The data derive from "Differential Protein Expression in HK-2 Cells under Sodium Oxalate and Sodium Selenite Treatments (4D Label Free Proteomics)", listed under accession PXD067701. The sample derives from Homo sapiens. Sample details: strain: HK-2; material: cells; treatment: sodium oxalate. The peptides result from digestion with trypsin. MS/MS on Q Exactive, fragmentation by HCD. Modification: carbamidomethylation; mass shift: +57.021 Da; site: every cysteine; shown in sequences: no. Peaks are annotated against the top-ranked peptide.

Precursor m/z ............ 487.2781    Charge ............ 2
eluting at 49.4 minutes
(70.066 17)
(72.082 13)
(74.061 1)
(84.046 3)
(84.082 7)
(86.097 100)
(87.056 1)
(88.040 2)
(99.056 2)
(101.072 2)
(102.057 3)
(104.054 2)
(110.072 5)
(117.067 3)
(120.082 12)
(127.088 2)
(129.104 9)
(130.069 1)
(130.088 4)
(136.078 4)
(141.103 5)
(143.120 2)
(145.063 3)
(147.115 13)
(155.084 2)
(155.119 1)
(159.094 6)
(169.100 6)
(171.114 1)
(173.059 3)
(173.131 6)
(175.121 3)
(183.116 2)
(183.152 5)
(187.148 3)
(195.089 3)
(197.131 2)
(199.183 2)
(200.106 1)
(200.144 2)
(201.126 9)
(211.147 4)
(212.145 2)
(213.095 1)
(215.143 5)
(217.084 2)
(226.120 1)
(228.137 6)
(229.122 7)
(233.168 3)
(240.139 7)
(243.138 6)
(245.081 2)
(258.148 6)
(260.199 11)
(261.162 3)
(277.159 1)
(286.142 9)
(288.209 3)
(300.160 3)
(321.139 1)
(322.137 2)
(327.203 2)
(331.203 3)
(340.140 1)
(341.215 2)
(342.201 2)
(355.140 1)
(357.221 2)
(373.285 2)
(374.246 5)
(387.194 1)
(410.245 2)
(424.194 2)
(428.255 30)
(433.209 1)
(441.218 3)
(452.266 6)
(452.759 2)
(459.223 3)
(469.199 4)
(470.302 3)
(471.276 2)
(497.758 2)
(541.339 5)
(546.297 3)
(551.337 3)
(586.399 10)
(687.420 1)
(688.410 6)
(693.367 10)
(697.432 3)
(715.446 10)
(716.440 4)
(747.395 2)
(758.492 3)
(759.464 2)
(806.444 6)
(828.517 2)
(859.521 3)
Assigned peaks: 70.066 -> imm. P, 84.082 -> imm. K-17, 86.097 -> imm. L/I, 88.040 -> a1, 120.082 -> imm. F, 129.104 -> y1-18, 130.088 -> y1-17, 143.120 -> GL-28 internal, 145.063 -> a2, 147.115 -> y1, 171.114 -> GL internal, 173.059 -> b2, 183.152 -> LP-28 internal, 211.147 -> LP internal, 233.168 -> LF-28 internal, 258.148 -> a3, 261.162 -> LF internal, 286.142 -> b3, 331.203 -> y3, 374.246 -> LFL internal, 410.245 -> y4-18, 428.255 -> y4, 433.209 -> b4, 541.339 -> y5, 546.297 -> b5, 688.410 -> y6
Peptide: DGLFLPPSK - 99%
Elemental formula: C46H72N10O13
Calculated monoisotopic mass: 972.5280 Da
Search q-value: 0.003
Peptide ends: one end was not made by the enzyme
Residues whose order the peaks leave open: D1-G2, P7-S8